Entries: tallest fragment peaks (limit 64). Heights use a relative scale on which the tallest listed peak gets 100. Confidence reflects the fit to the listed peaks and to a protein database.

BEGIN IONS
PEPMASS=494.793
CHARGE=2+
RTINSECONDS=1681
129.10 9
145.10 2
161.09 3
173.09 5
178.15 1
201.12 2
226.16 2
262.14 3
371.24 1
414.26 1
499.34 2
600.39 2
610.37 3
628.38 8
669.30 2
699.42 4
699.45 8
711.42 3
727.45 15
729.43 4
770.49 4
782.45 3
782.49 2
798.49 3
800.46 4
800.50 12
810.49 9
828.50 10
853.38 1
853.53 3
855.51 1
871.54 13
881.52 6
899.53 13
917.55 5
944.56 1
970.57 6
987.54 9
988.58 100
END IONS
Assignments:
161.09,y2
262.14,y3
371.24,b3
499.34,b4
600.39,a5
610.37,b5-H2O
628.38,b5
699.45,a6
727.45,b6
800.50,a7
810.49,b7-H2O
828.50,b7
871.54,a8
881.52,b8-H2O
899.53,b8
988.58,precursor
Top candidate: RLTKEVTAA [99%]
Mods: none
Elemental formula: C42H77N13O14
Cleavages seen: 6 of 8
Neutral mass: 987.571 Da
Residues the ladder does not order: R1-T3

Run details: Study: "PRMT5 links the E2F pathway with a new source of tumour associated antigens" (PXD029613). The origin of the sample is Homo sapiens. Recorded for this sample: strain: HCT116; material: colon cancer cells. Which protease was used? None; the peptides were measured undigested. The instrument was Orbitrap Fusion Lumos.